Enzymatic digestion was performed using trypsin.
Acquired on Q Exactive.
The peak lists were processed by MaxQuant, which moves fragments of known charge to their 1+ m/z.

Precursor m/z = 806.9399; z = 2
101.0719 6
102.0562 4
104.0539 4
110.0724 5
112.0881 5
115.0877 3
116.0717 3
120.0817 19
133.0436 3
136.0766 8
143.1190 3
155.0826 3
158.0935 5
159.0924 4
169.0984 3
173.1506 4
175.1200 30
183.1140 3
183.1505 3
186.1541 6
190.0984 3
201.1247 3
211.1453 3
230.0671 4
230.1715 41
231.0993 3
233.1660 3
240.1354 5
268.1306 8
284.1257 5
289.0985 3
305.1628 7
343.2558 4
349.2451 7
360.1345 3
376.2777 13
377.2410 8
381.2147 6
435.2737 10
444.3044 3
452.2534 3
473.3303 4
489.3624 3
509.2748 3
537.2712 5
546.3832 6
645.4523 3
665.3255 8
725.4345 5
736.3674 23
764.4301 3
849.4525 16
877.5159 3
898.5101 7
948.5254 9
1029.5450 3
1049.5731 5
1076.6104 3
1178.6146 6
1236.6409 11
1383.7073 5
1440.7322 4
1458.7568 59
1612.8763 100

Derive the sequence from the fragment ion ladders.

For the precursor at m/z 806.9399 in charge state 2+, the neutral mass is 1611.865 Da.

Take water plus a proton (19.018) as the start and read the y series from the C-terminus:
y1 175.1200: +156.1022 = R
y3 435.2737: +260.1537 = perhaps F + L/I (order unknown)
y? 764.4301: +329.1564 = a stretch of undetermined residues
y? 877.5159: +113.0858 = L/I
y? 1076.6104: +199.0945 = perhaps A + Q (order unknown)
y? 1236.6409: +160.0305 = C(+57.02)
From the last y ion up to MH+: 376.23 = F with the terminal +229.16

b series | from N-terminus | start H+ (1.007):
b1 377.2410: +376.2337 = F with the terminal +229.16
b2 537.2712: +160.0302 = C(+57.02)
b3 665.3255: +128.0543 = Q
b4 736.3674: +71.0419 = A
b5 849.4525: +113.0851 = L/I
b6 948.5254: +99.0729 = V
b7 1049.5731: +101.0477 = T
b8 1178.6146: +129.0415 = E
What is left from the last b ion to MH+ less water: 416.25 = a stretch of undetermined residues

These steps get as far as [TMT6plex]-FC[Carbamidomethyl]QALVTE{260.1537}R, leaving the gaps open. I and L are not distinguished.

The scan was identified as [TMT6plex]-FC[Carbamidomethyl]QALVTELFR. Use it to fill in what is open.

260.1537 = LF (calculated 260.152)
Peptide mass: 1611.865 Da (calculated).

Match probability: 0.99
Annotation: Imm-Q at 101.0719; Imm-E at 102.0562; Imm-R-NH3 at 112.0881; Imm-F at 120.0817; Imm-C(cam) at 133.0436; y1-NH3+ at 158.0935; y1+ at 175.1200; cleaved tag at 230.1715; y2-NH3+ at 305.1628; a1+ at 349.2451; internal-C[Carbamidomethyl]QA at 360.1345; b1+ at 377.2410; y3+ at 435.2737; a2+ at 509.2748; b2+ at 537.2712; b3+ at 665.3255; b4+ at 736.3674; y6+ at 764.4301; b5+ at 849.4525; y7+ at 877.5159; b6+ at 948.5254; b7+ at 1049.5731; y9+ at 1076.6104; b8+ at 1178.6146; y10+ at 1236.6409; precursor+ at 1612.8763